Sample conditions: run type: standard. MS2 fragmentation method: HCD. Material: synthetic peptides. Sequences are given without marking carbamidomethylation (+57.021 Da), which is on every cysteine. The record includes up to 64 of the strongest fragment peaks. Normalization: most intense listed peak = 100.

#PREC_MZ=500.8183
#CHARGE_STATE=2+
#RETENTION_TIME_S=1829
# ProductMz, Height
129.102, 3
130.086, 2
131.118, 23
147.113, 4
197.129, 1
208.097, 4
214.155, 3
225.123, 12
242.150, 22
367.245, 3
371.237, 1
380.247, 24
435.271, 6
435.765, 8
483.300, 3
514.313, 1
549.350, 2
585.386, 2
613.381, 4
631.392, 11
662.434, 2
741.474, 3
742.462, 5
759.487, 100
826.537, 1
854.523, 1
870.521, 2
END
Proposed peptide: LQPIRFVK [0.99]
Formula: C48H81N13O10 | Monoisotopic mass: 999.6229 Da | Mass error: -0.9 ppm | Bond coverage: 4 of 7
What each peak is: y1 +K = 147.113 | y4 +RFV = 549.350 | y5 +I = 662.434 | y6 +P = 759.487 | y6²⁺ = 380.247 | b2 +LQ = 242.150 | b7 = 854.523 | y1-H2O = 129.102 | y1-NH3 = 130.086 | y6-NH3 = 742.462 | y7-NH3 = 870.521 | y7-NH3²⁺ = 435.765 | b2-NH3 = 225.123 | a2 = 214.155 | PIR internal = 367.245 | PIRF internal = 514.313 | PIRFV internal = 613.381